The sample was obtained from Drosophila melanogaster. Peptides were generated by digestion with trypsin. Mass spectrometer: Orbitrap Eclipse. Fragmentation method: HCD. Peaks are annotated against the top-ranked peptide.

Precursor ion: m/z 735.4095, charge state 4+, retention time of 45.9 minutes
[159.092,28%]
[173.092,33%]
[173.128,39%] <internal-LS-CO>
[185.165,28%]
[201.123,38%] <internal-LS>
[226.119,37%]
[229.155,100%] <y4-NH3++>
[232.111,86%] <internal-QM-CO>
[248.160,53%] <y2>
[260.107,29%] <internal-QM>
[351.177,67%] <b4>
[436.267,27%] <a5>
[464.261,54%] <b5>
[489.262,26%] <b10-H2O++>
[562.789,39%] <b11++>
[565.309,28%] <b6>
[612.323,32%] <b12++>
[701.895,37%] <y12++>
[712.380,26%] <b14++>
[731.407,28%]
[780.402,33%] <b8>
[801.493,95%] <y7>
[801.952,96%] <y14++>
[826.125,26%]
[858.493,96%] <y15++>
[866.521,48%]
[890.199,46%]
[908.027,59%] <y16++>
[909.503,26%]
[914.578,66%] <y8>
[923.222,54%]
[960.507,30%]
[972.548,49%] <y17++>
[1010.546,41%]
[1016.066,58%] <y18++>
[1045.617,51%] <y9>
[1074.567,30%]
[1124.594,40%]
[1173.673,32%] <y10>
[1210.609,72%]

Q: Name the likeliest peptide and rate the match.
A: GGVHITTNKSEVLSLTQQMIGNRLITK
P(correct): 99%

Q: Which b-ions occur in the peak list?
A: b4, b5, b6, b8, b11, b12 and b14.

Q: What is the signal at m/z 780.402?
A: The ion at m/z 780.402 is b8, corresponding to the first 8 residues (GGVHITTN), charge 1+.

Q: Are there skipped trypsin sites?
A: Total missed: 2 (after K9 and R23).

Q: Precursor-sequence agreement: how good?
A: Taking 735.4090 as the calculated m/z, the error equals +0.7 ppm.